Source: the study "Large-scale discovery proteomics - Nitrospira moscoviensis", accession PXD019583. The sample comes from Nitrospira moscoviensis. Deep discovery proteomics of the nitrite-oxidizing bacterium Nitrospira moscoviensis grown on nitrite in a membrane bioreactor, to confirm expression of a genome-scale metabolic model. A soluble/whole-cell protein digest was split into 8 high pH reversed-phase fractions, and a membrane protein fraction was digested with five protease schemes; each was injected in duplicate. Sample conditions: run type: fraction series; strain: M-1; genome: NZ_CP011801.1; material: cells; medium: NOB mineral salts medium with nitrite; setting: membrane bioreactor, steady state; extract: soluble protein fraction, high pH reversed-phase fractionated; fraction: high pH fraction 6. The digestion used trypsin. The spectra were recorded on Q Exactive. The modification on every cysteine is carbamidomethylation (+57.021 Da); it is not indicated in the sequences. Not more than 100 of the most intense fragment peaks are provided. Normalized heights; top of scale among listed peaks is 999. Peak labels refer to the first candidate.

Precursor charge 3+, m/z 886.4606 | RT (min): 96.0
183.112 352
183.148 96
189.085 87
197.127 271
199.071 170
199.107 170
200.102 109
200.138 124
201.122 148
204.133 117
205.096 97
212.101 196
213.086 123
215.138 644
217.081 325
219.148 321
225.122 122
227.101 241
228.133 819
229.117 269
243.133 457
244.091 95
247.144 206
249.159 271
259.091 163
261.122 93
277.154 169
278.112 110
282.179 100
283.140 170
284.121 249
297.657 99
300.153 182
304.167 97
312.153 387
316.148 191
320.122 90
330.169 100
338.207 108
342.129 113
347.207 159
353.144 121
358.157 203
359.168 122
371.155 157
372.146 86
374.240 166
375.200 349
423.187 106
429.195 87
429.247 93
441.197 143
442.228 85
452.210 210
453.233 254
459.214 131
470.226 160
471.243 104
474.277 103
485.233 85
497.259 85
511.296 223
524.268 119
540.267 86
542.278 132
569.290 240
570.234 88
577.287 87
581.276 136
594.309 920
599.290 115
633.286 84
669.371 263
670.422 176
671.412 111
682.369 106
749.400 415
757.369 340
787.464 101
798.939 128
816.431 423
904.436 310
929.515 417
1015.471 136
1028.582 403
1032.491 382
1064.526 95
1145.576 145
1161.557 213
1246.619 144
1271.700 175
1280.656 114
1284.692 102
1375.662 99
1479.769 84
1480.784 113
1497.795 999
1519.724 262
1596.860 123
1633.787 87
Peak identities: {"200.14": "a3", "201.12": "y2-17", "228.13": "b3", "284.12": "int PEG", "316.15": "int SEV", "347.21": "a4", "358.16": "int VEE", "371.16": "int PEGS", "374.24": "y4", "375.20": "b4", "511.30": "y5", "569.29": "int PEGSVV", "669.37": "y7", "749.40": "y15^2+", "798.94": "y16^2+", "816.43": "y8", "929.52": "y9", "1028.58": "y10", "1271.70": "y13", "1479.77": "y15-18", "1480.78": "y15-17", "1497.80": "y15", "1596.86": "y16"}
Sequences that fit:
- GAVFVEELSEVPEGSVVIFSAHGVAK (confidence 0.90)
Chemical formula: C121H189N29O38 | Explained intensity: 33% | Backbone bonds with an ion: 11 of 25 | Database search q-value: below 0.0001 | Taxon: Nitrospira moscoviensis | Order not shown by the fragments: G1-V3, V5-E10, P12-E13, G14-V16, S20-A21, G23-K26
Probable co-eluting peptide: ELIDAINEQLGSETIQFYPGAGHR/3 at m/z 886.77, with b2 243.13, b4 471.24, y5 497.26, b5 542.28, y6 594.31, y7 757.37, y8 904.44, y9 1032.49, y10 1145.58, y11 1246.62, y12 1375.66, y14 1519.72